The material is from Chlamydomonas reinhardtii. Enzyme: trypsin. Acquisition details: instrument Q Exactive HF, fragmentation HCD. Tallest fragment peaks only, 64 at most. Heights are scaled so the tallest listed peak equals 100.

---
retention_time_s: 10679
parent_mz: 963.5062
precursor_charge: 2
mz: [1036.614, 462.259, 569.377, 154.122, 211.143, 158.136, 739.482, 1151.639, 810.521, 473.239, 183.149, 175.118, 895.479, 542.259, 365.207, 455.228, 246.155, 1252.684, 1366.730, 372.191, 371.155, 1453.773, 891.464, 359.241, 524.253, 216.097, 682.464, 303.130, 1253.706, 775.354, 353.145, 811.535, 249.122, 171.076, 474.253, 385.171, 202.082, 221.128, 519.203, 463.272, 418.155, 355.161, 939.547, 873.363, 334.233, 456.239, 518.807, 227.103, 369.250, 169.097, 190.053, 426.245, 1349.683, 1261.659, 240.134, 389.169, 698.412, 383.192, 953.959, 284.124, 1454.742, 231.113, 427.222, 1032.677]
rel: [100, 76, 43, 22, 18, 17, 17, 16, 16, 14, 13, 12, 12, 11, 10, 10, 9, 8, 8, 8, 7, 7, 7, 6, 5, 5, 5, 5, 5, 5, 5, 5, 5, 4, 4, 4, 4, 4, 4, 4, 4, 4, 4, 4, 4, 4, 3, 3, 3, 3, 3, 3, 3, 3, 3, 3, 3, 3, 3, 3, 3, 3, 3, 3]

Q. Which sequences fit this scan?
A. [Gln->pyro-Glu]-QLFTSNTDPEAGLPLLAR [0.99]

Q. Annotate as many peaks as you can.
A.
* 1036.614 = y10+
* 569.377 = y5+
* 211.143 = internal-LP
* 739.482 = y7+
* 1151.639 = y11+
* 810.521 = y8+
* 473.239 = b4+
* 183.149 = internal-LP-CO
* 175.118 = y1+
* 542.259 = b5-H2O+
* 455.228 = b4-H2O+
* 246.155 = y2+
* 1252.684 = y12+
* 1366.730 = y13+
* 372.191 = b3+
* 1453.773 = y14+
* 359.241 = y3+
* 216.097 = internal-NT
* 682.464 = y6+
* 303.130 = internal-TSN
* 775.354 = b7+
* 249.122 = internal-FT
* 202.082 = internal-SN
* 221.128 = internal-FT-CO
* 418.155 = internal-SNTD
* 355.161 = b3-NH3+
* 873.363 = b8-NH3+
* 518.807 = y10++
* 227.103 = internal-PE
* 231.113 = internal-FT-H2O

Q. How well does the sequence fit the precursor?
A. Calculation gives m/z 963.5020, hence an error of +4.4 ppm.

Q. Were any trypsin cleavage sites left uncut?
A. Missed sites: 0.

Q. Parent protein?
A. Uncharacterized protein (CHLRE_16g692050v5, A8JBG7), residues 178 to 195.